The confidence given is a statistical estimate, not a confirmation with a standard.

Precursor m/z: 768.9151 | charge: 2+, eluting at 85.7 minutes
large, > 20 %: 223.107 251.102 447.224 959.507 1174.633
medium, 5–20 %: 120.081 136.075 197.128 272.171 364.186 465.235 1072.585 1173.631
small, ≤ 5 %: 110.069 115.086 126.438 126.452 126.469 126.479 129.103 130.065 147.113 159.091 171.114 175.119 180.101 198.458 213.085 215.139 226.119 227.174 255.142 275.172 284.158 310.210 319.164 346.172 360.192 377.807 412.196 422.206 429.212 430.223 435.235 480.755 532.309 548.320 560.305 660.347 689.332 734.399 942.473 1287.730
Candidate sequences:
- SYLTIPQWLYPR (prob. 99%)
Modifications: none
Theoretical neutral mass: 1535.8136 Da
Matched intensity: 77%
Backbone bonds with an ion: 9 of 11
Species: Sordaria macrospora
Neutral mass: 1535.816 Da
Peak annotations:
136.08 imm(Y)
159.09 imm(W)
175.12 y1
197.13 internal LT-H2O
215.14 internal LT
223.11 a2
226.12 internal PQ
251.10 b2
255.14 y2-NH3
272.17 y2
346.17 b3-H2O
364.19 b3
412.20 internal PQW
435.24 y3
447.22 b4-H2O
465.24 b4
548.32 y4
560.31 b5-H2O
734.40 y5
942.47 y7-NH3
959.51 y7
1072.59 y8
1173.63 y9

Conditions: The sample was taken from Sordaria macrospora. For digestion, trypsin was used.